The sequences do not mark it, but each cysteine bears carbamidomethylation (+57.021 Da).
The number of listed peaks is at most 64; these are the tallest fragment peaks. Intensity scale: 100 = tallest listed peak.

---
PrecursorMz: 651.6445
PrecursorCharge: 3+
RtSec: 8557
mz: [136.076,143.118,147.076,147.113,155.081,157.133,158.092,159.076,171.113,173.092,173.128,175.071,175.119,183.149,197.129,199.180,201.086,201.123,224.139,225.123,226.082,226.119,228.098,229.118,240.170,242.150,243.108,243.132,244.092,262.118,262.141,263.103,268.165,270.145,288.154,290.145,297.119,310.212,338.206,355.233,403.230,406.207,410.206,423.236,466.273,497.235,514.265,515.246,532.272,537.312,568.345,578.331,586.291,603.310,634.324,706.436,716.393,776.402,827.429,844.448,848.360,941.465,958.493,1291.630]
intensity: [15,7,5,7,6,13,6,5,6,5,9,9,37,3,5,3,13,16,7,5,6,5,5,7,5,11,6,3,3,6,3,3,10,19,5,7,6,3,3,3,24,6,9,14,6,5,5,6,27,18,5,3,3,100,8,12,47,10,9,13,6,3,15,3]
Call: SSLSSAQ(deam)ADFNQLAELDR (confidence 0.95)
Mods: deamidation on Q7; Monoisotopic mass: 1951.9123 Da; Error: -0.3 ppm; Share of listed intensity explained: 66%; Cleavages seen: 12 of 17; From protein: Spectrin alpha chain, non-erythrocytic 1 (Sptan1, P16546); Protein positions: 2138-2155; Observed mass: 1951.912 Da; Order taken from the database: S4-Q7, A8-D9
Peak annotations: 147.08 a2 | 158.09 y1-NH3 | 159.08 internal SA | 173.09 internal AQ(deam)-CO | 173.13 internal SL-CO | 175.07 b2 | 175.12 y1 | 201.09 internal AQ(deam) | 201.12 internal SL | 225.12 internal EL-H2O | 229.12 internal LD | 242.15 internal QL | 243.11 internal NQ | 243.13 internal EL | 262.12 internal FN | 263.10 internal DF | 270.15 b3-H2O | 288.15 b3 | 290.15 y2 | 403.23 y3 | 514.27 y4-H2O | 515.25 b6-H2O | 532.27 y4 | 603.31 y5 | 716.39 y6 | 827.43 y7-NH3 | 844.45 y7 | 848.36 b9 | 941.47 y8-NH3 | 958.49 y8 | 1291.63 y11

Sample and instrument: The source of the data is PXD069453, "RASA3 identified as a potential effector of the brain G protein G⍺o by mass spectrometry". This sample is of Mus musculus origin. The sample: material: whole brain lysate immunoprecipitate; treatment: anti-Gαo IP, GTPγS; dose: 100 µM nucleotide; extract: gel plug in-gel tryptic digest. The enzyme used for digestion was trypsin. Spectra were acquired on Q Exactive Plus.